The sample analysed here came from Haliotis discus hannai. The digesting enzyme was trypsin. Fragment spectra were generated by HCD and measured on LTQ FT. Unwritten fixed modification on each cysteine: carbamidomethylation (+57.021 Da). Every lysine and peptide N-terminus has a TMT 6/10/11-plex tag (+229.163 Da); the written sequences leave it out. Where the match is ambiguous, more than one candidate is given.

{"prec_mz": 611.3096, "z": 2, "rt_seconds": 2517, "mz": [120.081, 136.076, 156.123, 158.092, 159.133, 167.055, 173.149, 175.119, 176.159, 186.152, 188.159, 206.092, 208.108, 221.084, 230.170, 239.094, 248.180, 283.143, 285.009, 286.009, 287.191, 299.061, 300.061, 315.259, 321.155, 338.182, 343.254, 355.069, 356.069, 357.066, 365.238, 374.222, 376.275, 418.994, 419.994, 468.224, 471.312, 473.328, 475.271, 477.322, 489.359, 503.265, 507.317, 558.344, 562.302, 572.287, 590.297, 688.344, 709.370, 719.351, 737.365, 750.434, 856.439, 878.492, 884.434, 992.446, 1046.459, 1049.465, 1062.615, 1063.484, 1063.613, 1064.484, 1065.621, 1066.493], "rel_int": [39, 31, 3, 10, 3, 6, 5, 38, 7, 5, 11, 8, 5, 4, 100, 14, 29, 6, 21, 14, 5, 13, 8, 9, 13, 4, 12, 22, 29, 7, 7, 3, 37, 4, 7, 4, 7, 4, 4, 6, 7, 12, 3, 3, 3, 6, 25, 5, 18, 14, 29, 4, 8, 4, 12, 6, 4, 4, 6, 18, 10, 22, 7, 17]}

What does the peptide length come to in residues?
A total of 8 residues.

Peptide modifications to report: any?
None.

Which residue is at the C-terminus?
It is arginine (R).

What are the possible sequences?
  GSESFFYR (very high, 99%)

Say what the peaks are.
ion	m/z
y1 +R	175.119
y2 +Y	338.182
y5 +SFF	719.351
b1 +G	287.191
b2 +S	374.222
b3 +E	503.265
b4 +S	590.297
b5 +F	737.365
b6 +F	884.434
y1-NH3	158.092
y2-NH3	321.155
b4-H2O	572.287
a3	475.271
a4	562.302
a5	709.370
a6	856.439
F immonium	120.081
Y immonium	136.076
tag ion	230.170

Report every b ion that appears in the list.
b1, b2, b3, b4, b5 and b6.

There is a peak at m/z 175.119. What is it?
The ion y1 gives the peak at m/z 175.119; it corresponds to the last residue (R), charge 1+.

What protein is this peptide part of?
Hemocyanin type 2 (A0A7R6MNQ8), residues 2620 to 2627; number of other genes with the same peptide: 1.

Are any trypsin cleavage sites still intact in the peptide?
No, none.